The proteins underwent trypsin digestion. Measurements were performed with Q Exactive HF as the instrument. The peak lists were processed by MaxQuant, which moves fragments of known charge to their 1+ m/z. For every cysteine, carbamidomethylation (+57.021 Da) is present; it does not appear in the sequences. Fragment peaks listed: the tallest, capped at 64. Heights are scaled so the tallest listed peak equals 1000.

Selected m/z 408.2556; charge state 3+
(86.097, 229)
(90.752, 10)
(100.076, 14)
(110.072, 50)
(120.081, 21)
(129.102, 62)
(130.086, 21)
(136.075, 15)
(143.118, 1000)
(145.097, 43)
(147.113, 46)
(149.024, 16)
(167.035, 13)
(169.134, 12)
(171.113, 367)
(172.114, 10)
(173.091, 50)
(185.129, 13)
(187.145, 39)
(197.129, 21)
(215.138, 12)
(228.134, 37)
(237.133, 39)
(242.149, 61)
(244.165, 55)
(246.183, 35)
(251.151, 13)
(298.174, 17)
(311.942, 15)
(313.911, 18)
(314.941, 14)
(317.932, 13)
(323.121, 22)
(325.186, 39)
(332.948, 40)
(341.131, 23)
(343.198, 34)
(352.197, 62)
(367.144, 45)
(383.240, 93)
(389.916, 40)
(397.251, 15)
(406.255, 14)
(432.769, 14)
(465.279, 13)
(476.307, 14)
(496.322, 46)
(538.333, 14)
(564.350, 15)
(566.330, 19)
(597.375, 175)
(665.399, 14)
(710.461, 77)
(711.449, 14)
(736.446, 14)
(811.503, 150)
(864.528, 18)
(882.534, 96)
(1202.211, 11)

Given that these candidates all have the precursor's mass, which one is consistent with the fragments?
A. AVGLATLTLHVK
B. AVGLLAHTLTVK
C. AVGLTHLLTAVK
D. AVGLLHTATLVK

Option A, AVGLATLTLHVK. Matches among the b and y ions: 11 for A, 5 for B, 5 for C and 5 for D.

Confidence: 0.99
Identified fragments: 143.12 -> a2+, 171.11 -> b2+, 86.10 -> imm(L/I), 597.38 -> y5+, 811.50 -> y7+, 882.53 -> y8+, 383.24 -> y3+, 710.46 -> y6+, 352.20 -> internal TLH, 129.10 -> y1-H2O+, 242.15 -> internal GLA, 110.07 -> imm(H), 173.09 -> internal AT, 496.32 -> y4+, 147.11 -> y1+, 145.10 -> internal AT-CO, 187.15 -> internal TL-CO, 237.13 -> internal HV, 228.13 -> b3+, 246.18 -> y2+, 343.20 -> internal GLAT, 130.09 -> y1-NH3+, 197.13 -> internal TL-H2O, 864.53 -> y8-H2O+, 397.25 -> y7-H2O++, 406.26 -> y7++, 432.77 -> y8-H2O++, 465.28 -> internal LTLH, 251.15 -> internal LH, 185.13 -> internal LA, 215.14 -> internal TL